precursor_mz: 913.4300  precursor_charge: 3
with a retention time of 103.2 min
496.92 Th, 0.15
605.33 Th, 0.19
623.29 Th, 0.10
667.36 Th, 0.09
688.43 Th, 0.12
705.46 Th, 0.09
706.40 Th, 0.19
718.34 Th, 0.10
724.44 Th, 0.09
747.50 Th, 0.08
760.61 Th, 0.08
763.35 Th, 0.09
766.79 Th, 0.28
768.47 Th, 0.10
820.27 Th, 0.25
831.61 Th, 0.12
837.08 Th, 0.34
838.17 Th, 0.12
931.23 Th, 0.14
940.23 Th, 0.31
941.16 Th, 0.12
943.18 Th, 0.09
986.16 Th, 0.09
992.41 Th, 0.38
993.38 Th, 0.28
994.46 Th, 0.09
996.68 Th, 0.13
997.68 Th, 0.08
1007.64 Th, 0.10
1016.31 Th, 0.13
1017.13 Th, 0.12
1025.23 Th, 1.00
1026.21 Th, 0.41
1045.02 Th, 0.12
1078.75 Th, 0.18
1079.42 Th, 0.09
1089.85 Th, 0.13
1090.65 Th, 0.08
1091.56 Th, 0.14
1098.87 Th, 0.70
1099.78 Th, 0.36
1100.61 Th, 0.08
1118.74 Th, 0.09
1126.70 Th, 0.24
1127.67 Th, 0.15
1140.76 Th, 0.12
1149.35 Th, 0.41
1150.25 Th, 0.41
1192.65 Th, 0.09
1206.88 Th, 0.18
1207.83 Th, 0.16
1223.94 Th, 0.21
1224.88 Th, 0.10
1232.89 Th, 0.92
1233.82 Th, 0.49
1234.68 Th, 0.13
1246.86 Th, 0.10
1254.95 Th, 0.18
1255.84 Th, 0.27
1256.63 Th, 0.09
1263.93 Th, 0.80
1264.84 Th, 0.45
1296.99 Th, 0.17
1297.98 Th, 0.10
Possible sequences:
* VLNDTFGIEHGTMMTVHSYTNDQK, 0.75
* VLNESFGIEHGTMMTVHSYTNDQK, 0.20
More than one sequence is compatible with the scan.
Peak identities (top candidate): 496.92 y8^2+, 605.33 y5, 747.50 b7, 768.47 y6, 940.23 y16^2+, 986.16 b18^2+, 992.41 y8, 993.38 y8 isotope, 996.68 y17^2+, 1025.23 y18^2+, 1091.56 y9, 1098.87 y19^2+, 1126.70 b10, 1127.67 b10 isotope, 1149.35 y20^2+, 1192.65 y10, 1206.88 y21^2+, 1232.89 b22^2+, 1263.93 y22^2+, 1296.99 b23^2+

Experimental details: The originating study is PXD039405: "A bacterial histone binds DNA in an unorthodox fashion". Conditions of this sample: organism: Bdellovibrio bacteriovorus; material: cells; extract: sucrose gradient top fraction (soluble cytosolic proteins); method: LTQ Orbitrap Velos, CID, 120 min stepped gradient. Enzyme: trypsin. Precursors were fragmented using CID. Fragments were measured at unit resolution, so match them within 0.5 m/z.